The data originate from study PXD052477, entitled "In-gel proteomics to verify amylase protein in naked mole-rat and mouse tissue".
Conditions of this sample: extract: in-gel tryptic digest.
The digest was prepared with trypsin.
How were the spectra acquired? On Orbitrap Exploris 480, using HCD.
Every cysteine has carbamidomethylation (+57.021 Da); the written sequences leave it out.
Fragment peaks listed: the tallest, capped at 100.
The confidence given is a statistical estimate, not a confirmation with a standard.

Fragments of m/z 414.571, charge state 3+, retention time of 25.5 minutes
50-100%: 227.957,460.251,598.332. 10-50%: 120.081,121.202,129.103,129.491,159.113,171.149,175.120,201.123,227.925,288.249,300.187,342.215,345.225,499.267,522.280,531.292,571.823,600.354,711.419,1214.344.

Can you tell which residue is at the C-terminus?
R = arginine.

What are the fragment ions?
175.12 (y1), 345.23 (y3), 460.25 (y4), 531.29 (y5), 522.28 (y9++), 571.82 (y10++), 598.33 (b5), 711.42 (b6), 171.15 (a2), 499.27 (int(VRQD))

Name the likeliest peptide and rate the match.
VVRQDLADAVR
Match probability: 99%